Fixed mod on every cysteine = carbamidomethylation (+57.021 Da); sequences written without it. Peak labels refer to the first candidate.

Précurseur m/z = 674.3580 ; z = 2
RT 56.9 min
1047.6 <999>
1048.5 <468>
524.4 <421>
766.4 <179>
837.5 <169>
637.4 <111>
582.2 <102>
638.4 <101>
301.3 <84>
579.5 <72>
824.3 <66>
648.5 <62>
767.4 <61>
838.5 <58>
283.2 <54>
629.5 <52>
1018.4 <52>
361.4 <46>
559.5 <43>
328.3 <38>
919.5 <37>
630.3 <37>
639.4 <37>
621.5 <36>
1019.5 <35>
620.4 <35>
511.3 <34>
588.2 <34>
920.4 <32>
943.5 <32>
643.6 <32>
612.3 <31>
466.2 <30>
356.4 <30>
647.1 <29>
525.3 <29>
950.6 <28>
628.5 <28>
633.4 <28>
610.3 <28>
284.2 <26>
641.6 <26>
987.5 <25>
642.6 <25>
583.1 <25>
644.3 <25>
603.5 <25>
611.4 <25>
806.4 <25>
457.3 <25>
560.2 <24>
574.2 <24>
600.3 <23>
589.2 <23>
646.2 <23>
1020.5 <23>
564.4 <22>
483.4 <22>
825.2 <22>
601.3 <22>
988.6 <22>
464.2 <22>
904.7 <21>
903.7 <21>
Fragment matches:
b3-H2O 283.2
b3 301.3
y3 361.4
b5 511.3
y4 524.4
y4 M+1 525.3
b6-H2O 564.4
b6 582.2
b6 M+1 583.1
y5-NH3 620.4
y5 637.4
y6 766.4
y6 M+1 767.4
b8-H2O 806.4
b8 824.3
b8 M+1 825.2
y7 837.5
y7 M+1 838.5
y8 950.6
b9 987.5
y9 1047.6
y9 M+1 1048.5
Peptide candidates:
* DGQPLAELYTLK [almost certain]
Chemical formula: C61H98N14O20
Calculated monoisotopic mass: 1346.7082 Da
Precursor mass error: -5.0 ppm
Share of listed intensity explained: 69%
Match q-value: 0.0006

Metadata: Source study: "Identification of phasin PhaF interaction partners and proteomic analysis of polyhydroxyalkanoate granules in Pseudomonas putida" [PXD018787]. Species: Pseudomonas putida KT2440. Sample details: strain: KT2440; material: PHA granules; medium: M63 nitrogen-limited minimal medium with 15 mM sodium octanoate; time: 24 hours; extract: sucrose gradient granule isolation. Proteolytic enzyme: trypsin. MS instrument: LTQ Orbitrap Velos | fragmentation: CID. The fragment scans are low resolution (about ±0.5 m/z).